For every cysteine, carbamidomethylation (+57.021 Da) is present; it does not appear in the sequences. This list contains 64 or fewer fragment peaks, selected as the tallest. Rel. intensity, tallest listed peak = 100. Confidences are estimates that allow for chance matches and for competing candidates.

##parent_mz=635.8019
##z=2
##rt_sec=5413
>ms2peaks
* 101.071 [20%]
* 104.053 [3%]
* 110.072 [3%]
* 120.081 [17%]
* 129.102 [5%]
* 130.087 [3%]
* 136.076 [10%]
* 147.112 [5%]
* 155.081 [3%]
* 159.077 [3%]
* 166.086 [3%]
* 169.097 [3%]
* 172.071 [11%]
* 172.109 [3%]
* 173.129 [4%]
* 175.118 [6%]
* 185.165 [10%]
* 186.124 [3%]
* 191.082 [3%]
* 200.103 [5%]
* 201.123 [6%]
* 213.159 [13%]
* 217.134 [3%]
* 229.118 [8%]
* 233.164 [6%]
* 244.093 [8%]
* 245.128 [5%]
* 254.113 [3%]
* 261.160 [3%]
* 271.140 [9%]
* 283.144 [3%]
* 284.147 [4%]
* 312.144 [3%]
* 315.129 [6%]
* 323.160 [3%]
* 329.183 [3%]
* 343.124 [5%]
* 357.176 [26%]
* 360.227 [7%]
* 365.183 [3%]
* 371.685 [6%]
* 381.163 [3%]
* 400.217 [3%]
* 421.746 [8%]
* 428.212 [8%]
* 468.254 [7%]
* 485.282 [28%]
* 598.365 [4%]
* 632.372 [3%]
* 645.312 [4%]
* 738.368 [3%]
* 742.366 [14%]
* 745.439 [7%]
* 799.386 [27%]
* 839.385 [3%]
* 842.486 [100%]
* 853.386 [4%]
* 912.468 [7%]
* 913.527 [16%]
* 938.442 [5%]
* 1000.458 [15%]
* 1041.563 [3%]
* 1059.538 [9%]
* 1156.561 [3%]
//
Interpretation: NGVFDTDEFVK (0.90)
Monoisotopic mass: 1269.5877 Da | Precursor mass error: +1.2 ppm | Bond coverage: 6 of 10 | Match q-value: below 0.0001 | Measured neutral mass: 1269.589 Da | Order not fixed by the main ion series: T6-V10
Peaks accounted for: 120.081 is immonium F, 129.102 is y1-H2O, 130.087 is y1-NH3, 147.112 is y1, 172.071 is b2, 254.113 is b3-NH3, 271.140 is b3, 738.368 is y6, 853.386 is y7, 1000.458 is y8, 1156.561 is y10

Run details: The proteins underwent trypsin digestion. Tandem mass spectra were obtained by HCD.